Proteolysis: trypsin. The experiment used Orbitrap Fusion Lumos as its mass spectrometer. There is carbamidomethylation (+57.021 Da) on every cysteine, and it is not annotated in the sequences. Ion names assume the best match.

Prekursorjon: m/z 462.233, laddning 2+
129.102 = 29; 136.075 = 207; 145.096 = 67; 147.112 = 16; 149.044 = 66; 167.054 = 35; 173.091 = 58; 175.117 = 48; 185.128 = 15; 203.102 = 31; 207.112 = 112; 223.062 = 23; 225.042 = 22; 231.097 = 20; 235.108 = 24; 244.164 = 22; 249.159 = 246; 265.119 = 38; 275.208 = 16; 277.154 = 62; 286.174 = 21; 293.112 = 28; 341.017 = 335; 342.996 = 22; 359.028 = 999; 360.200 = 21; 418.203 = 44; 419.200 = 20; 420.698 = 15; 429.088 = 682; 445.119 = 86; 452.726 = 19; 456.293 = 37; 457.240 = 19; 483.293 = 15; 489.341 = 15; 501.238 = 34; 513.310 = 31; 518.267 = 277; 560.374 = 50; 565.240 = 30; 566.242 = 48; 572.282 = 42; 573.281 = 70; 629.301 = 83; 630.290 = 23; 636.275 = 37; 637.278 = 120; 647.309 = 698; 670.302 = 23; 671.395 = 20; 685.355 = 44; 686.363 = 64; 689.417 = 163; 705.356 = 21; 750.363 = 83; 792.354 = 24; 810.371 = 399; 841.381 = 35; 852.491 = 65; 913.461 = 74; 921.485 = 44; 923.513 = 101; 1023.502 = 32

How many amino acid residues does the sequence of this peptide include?
A total of 8 residues.

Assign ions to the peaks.
* 175.12 = y(1)
* 360.20 = y(3)
* 518.27 = y(5)
* 647.31 = y(6)
* 810.37 = y(7)
* 277.15 = b(2)
* 501.24 = y(5)-NH3
* 629.30 = y(6)-H2O
* 792.35 = y(7)-H2O
* 249.16 = a(2)
* 136.08 = Imm-Y

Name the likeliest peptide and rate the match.
IYEGTANR
Assignment confidence: 0.95
Probable second peptide in the scan: TALAM[Oxidation]GADR/2 at m/z 461.23, with b(2) 173.09, b(3) 286.17, y(4) 418.20, y(5) 565.24, y(6) 636.28